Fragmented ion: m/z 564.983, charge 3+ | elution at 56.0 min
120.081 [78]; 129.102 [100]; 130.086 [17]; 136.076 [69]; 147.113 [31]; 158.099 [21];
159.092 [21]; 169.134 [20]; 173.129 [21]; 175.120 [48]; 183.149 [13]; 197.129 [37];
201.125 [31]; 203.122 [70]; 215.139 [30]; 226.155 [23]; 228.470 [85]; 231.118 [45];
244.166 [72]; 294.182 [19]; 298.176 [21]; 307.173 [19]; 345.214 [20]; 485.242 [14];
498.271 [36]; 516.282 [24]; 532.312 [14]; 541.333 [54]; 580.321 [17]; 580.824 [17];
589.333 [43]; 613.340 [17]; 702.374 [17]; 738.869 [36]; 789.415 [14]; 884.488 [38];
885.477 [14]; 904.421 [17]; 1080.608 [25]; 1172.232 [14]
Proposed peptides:
- MVITAPPVTNQPVTPK - very high, 99%
Modifications: none; Elemental formula: C76H129N19O22S; Theoretical neutral mass: 1691.9280 Da; Share of listed intensity explained: 52%; Source protein: Transcription initiation factor TFIID subunit 8 (TAF8, Q7Z7C8); Residues: 117-132; Order not shown by the fragments: M1-V2, I3-A5, P7-V8, T9-Q11, P12-V13
Fragment annotation: y1-H2O at 129.102, y1-NH3 at 130.086, y1 at 147.113, a2 at 203.122, y2-H2O at 226.155, b2 at 231.118, y2 at 244.166, internal-PPV at 294.182, internal-PVT at 298.176, y3 at 345.214, b5-H2O at 498.271, b5 at 516.282, y5 at 541.333, y11-H2O++ at 580.321, y11-NH3++ at 580.824, y11++ at 589.333, b6 at 613.340, y8 at 884.488, y10 at 1080.608

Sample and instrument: The sample is from Homo sapiens. Protease used: trypsin. MS2 spectra: HCD, acquired on Orbitrap Exploris 480.